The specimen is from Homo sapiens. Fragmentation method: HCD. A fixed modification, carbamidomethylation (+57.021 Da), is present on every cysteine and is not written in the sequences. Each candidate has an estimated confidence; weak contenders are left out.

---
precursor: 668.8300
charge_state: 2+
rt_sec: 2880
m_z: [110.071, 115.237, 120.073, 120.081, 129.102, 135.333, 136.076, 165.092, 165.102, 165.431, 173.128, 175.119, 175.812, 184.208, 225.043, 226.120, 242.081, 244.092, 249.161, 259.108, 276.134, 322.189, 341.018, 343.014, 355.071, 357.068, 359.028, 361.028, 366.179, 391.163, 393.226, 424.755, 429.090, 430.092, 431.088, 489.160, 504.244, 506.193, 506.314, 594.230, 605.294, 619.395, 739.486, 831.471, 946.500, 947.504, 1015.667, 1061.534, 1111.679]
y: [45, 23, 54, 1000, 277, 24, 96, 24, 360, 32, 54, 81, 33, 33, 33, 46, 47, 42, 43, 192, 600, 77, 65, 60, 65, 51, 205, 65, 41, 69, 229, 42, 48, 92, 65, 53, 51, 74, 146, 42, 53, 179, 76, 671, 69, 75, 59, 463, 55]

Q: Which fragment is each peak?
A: y1 +R 175.119, y2 +F 322.189, y3 +A 393.226, y4 +I 506.314, y5 +I 619.395, y7 +PD 831.471, y8 +D 946.500, y9 +D 1061.534, b2 +FQ 276.134, b3 +D 391.163, b4 +D 506.193, b2-17 259.108, b4-17 489.160, int(QD) 244.092, imm F 120.081, y8 isotope 947.504

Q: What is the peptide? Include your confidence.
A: FQDDPDIIAFR [almost certain]

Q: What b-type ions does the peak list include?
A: b2, b3 and b4.